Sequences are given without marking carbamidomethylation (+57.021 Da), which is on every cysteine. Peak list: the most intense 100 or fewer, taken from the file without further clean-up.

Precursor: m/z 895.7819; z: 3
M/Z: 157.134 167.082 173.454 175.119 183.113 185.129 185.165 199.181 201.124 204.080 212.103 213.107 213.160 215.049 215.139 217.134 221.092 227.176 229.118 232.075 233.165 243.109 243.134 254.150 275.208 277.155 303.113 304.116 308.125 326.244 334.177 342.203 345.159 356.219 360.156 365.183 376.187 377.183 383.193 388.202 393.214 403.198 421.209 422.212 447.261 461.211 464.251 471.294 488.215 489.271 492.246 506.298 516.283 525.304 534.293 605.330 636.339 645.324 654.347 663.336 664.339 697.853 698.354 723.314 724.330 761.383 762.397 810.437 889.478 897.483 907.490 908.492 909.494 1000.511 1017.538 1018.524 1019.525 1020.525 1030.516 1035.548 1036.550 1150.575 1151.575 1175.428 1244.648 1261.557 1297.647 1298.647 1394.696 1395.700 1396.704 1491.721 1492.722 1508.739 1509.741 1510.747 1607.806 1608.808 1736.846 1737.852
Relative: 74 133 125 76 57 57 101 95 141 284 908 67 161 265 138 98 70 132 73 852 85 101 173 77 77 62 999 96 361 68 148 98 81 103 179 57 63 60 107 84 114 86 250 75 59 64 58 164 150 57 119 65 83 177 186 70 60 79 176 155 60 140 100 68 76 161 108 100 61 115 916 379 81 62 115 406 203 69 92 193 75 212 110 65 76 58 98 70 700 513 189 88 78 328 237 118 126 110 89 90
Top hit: ACAISGYLLEVNPFDQPGVESYKK
Est. probability: 99%
Modifications: only the fixed ones
Formula: C121H185N29O38S
Mass error: +3.1 ppm
Share of listed intensity explained: 77%
Bonds covered: 15 of 23
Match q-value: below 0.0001
From protein: Glucose-6-phosphate isomerase (pgi, Q8RHH5)
Taxon: Fusobacterium nucleatum
Order taken from the database: A1-C2, I4-Y7, G18-V19, S21-Y22
Peak annotations: 275.208 is y2, 525.304 is y4, 654.347 is y5, 810.437 is y7, 907.490 is y8, 1035.548 is y9, 1150.575 is y10, 1297.647 is y11, 1394.696 is y12, 697.853 is y12(2+), 1508.739 is y13, 1607.806 is y14, 1736.846 is y15, 232.075 is b2, 303.113 is b3, 723.314 is b7, 254.150 is y4-18(2+), 636.339 is y5-18, 889.478 is y8-18, 1017.538 is y9-18, 1018.524 is y9-17, 1491.721 is y13-17, 204.080 is a2, 157.134 is internal AI-28, 183.113 is internal IS-18, 185.129 is internal AI, 199.181 is internal LL-28, 201.124 is internal IS, 212.103 is internal NP, 215.139 is internal LE-28, 221.092 is internal GY, 227.176 is internal LL, 229.118 is internal EV, 243.134 is internal LE, 277.155 is internal YL, 308.125 is internal SGY, 334.177 is internal GYL, 342.203 is internal LEV, 345.159 is internal CAI, 356.219 is internal LLE, 360.156 is internal PFD, 383.193 is internal PGVE, 421.209 is internal ISGY, 447.261 is internal GYLL, 488.215 is internal PFDQ, 213.107 is internal NP 13C, 304.116 is b3 13C, 422.212 is internal ISGY 13C, 698.354 is y12(2+) 13C, 908.492 is y8 13C, 909.494 is y8 13C2, 1019.525 is y9-17 13C, 1020.525 is y9-17 13C2, 1036.550 is y9 13C, 1151.575 is y10 13C, 1298.647 is y11 13C, 1395.700 is y12 13C, 1396.704 is y12 13C2, 1492.722 is y13-17 13C, 1509.741 is y13 13C, 1510.747 is y13 13C2, 1608.808 is y14 13C, 1737.852 is y15 13C

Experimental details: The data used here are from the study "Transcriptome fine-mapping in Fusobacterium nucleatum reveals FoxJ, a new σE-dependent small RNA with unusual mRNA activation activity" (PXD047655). Sample organism: Fusobacterium nucleatum subsp. nucleatum ATCC 23726. Sample details: strain: ATCC 23726; material: cells; genome: NZ_CP028109.1. Peptides were generated by digestion with trypsin. Spectra were recorded on Orbitrap Fusion using HCD fragmentation.